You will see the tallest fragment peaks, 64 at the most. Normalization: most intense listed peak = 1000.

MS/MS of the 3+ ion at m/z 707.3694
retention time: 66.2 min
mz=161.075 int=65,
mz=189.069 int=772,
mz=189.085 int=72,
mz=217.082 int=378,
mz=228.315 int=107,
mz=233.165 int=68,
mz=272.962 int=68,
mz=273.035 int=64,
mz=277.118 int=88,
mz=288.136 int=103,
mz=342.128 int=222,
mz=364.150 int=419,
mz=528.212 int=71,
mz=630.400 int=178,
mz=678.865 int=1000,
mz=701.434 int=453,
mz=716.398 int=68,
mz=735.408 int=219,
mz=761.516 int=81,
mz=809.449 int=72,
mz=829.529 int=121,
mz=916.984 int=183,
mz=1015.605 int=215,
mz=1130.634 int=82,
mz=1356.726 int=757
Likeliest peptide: MGVSEFLPEDWKAATLLGR
Confidence: 99%
Modifications: none | Error: +4.3 ppm | Explained intensity: 91% | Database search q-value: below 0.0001 | From protein: Fumarylacetoacetate hydrolase family protein (xylX, A0A0H3C4T2) | Protein's organism: Caulobacter vibrioides | Order not shown by the fragments: M1-G2, S4-F6, P8-E9, A14-R19
Fragment ions: 161.08 a2, 189.07 b2, 189.09 int. SE-CO, 217.08 int. SE, 277.12 int. EF, 288.14 b3, 342.13 int. PED, 364.15 int. SEF, 528.21 int. PEDW, 630.40 y6, 678.87 y12++, 701.43 y7, 735.41 y13++, 829.53 y8, 916.98 y16++, 1015.61 y9, 1130.63 y10, 1356.73 y12

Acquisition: The origin of the sample is Caulobacter vibrioides. Sample details: strain: NA1000 derivative; material: cells; extract: anti-FLAG co-immunoprecipitation after formaldehyde crosslinking. Proteins were digested with trypsin. The peptide ions were fragmented by HCD; the mass spectrometer was Q Exactive Plus.